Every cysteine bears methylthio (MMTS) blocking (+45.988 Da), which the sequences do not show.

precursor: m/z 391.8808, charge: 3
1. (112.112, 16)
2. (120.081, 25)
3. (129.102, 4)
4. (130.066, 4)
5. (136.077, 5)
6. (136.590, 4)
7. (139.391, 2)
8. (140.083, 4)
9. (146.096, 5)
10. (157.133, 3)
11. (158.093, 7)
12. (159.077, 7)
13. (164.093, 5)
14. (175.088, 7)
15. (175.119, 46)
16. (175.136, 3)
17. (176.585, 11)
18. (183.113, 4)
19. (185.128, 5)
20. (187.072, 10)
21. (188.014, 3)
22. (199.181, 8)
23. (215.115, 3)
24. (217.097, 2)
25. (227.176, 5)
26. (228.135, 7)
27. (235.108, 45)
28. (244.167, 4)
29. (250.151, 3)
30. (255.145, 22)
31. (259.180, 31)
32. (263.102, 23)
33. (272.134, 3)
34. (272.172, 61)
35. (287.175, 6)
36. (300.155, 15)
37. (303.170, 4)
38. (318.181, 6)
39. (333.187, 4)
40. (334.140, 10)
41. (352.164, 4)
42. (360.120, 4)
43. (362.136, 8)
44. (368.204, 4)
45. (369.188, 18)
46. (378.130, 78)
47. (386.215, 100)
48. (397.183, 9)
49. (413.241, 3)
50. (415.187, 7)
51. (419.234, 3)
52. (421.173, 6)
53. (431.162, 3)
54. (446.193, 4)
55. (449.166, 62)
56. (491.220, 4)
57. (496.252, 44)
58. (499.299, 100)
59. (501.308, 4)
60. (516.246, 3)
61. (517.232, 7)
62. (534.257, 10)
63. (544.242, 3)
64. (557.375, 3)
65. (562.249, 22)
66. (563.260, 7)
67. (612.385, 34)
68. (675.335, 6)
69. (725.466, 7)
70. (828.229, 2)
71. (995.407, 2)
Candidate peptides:
  DFDALLINPR (0.99)
Modifications: none; Formula: C53H84N14O16; Mass error: +1.4 ppm; Intensity explained: 75%; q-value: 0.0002; Protein match: Guanine deaminase (Gda, Q9WTT6); Taxon: Rattus norvegicus; Neutral mass: 1172.621 Da; Residues the ladder does not order: D1-F2
What each peak is: 386.22 y3+, 499.30 y4+, 378.13 b3+, 449.17 b4+, 272.17 y2+, 175.12 y1+, 235.11 a2+, 612.39 y5+, 120.08 imm(F), 263.10 b2+, 255.15 y2-NH3+, 562.25 b5+, 369.19 y3-NH3+, 300.16 internal DAL, 187.07 internal DA, 534.26 a5+, 334.14 internal FDA, 199.18 internal LL-CO, 159.08 internal DA-CO, 725.47 y6+, 228.14 internal IN, 158.09 y1-NH3+, 421.17 a4+, 675.34 b6+, 227.18 internal LL, 185.13 internal AL, 368.20 y3-H2O+, 136.59 y2++, 360.12 b3-H2O+, 413.24 internal DALL, 250.15 y4++, 544.24 b5-H2O+, 157.13 internal AL-CO

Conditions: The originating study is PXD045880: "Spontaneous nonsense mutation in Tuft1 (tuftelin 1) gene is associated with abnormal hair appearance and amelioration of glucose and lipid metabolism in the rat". The sample under study is from Rattus norvegicus. Conditions of this sample: strain: BXH6 recombinant inbred; material: liver; genotype: wild type. Digestion enzyme: trypsin. Spectra from Orbitrap Exploris 480, fragmentation method HCD.